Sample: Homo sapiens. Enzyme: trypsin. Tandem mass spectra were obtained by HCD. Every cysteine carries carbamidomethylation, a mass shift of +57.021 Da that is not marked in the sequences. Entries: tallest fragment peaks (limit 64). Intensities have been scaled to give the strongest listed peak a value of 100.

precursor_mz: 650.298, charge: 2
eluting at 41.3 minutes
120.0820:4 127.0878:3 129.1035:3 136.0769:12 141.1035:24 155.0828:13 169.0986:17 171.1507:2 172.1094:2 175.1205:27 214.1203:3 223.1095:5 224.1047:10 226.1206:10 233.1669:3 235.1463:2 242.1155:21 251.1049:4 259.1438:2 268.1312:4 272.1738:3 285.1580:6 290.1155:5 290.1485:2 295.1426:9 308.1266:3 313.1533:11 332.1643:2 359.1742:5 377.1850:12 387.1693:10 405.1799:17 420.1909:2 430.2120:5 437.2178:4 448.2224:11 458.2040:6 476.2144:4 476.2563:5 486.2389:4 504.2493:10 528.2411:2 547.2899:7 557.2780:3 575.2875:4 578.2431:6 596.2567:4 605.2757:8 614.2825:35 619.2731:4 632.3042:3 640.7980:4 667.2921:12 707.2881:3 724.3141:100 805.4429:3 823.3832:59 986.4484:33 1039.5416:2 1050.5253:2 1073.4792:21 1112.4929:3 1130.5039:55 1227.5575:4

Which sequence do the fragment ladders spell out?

In neutral form, the 2+ precursor at m/z 650.298 has a mass of 1298.581 Da.

Series: y; read from: C-terminus; start: water plus a proton (19.018):
y1 175.1205: +156.1027 = R
y2 290.1485: +115.0280 = D
y3 437.2178: +147.0693 = F
Delta (MH+ - last y): 862.37 = residues not identified by this step

b series, read from the N-terminus, beginning at a proton (1.007):
b2 169.0986: +168.0913 = possibly A + P
b3 226.1206: +57.0220 = G
b4 313.1533: +87.0327 = S
b5 476.2144: +163.0611 = Y
b6 575.2875: +99.0731 = V
b7 632.3042: +57.0167 = G

Joining the ladders at b 632.3042 and y 437.2178: 231.07 = possibly A + C(+57.02)

What the steps support is <168.0913>GSYVG<231.07>FDR; they leave the rest open.

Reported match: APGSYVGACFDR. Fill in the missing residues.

Gap 168.0913 -> AP (168.090)
Gap 231.07 -> AC[Carbamidomethyl] (231.068)
The whole peptide comes to 1298.571 Da, against 1298.581 measured.

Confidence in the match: secure, 99%
Ion assignments: imm. F 120.0820; imm. Y 136.0769; a2 141.1035; b2 169.0986; y1 175.1205; int PGS-H2O 224.1047; b3 226.1206; int PGS 242.1155; a4 285.1580; int GSY-H2O 290.1155; y2 290.1485; b4-H2O 295.1426; int GSY 308.1266; b4 313.1533; int PGSY 405.1799; y3-NH3 420.1909; y3 437.2178; a5 448.2224; b5-H2O 458.2040; b5 476.2144; int PGSYV 504.2493; a6 547.2899; b6-H2O 557.2780; b6 575.2875; b7 632.3042